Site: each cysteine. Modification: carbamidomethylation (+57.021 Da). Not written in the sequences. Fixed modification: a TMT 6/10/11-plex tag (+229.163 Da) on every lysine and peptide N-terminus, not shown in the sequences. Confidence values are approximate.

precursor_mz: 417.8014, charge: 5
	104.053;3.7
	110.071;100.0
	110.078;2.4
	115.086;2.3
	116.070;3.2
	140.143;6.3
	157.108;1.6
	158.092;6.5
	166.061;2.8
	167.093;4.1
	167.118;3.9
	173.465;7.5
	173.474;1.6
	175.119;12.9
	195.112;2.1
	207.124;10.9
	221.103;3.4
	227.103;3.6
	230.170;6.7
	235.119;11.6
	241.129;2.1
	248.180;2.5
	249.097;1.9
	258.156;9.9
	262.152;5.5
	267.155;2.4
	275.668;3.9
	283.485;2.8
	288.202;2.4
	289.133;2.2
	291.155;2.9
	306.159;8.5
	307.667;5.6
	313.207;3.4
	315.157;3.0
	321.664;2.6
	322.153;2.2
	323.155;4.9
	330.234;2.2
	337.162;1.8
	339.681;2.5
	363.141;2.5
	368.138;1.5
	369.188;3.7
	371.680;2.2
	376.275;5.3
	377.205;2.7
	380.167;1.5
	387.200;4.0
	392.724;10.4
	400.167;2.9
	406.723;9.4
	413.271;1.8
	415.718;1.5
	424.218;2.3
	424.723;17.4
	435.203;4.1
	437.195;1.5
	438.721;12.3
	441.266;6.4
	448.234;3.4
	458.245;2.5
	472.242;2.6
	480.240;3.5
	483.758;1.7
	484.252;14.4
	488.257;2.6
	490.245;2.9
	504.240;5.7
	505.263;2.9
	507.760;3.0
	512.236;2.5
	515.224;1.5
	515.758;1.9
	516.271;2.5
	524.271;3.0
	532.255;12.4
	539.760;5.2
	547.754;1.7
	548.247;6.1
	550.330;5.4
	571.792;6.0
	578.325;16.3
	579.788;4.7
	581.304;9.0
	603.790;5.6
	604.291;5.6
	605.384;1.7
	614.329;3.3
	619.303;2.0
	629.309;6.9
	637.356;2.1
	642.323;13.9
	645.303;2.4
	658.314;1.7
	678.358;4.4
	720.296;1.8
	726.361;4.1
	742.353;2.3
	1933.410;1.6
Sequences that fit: {"M[+15.9949]QHPHM[+15.9949]AQHPPPEMR": 0.95}
Calculated mass: 2083.9705 Da
Bonds covered: 12 of 14
Protein: LsmAD domain-containing protein (CTHT_0015730, G0S224)
Residues: 687-701
Protein's organism: Chaetomium thermophilum
Identified fragments:
imm(M)	104.053
imm(H)	110.071
y1-H2O+	157.108
y1-NH3+	158.092
y1+	175.119
intact tag	230.170
y2-NH3+	289.133
y2+	306.159
y5++	315.157
b3++	321.664
int(AQH)	337.162
b1+	377.205
y3+	435.203
b5++	438.721
b2-CH4SO+	441.266
b2+	505.263
b6++	512.236
y4-NH3+	515.224
y4+	532.255
b7++	547.754
b3-CH4SO+	578.325
a3+	614.329
y5+	629.309
b3+	642.323
y6+	726.361

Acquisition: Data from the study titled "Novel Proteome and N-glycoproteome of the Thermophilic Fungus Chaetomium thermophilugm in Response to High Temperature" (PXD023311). The sample comes from Thermochaetoides thermophila. Sample conditions: strain: CGMCC 3.17990; material: mycelium; medium: CCM medium; time: 3 days growth; temperature: 30, 50 and 55 °C mixed in one TMT set; fraction: 4. Protein cleavage by trypsin. Mass spectrometer Q Exactive Plus, fragmentation HCD.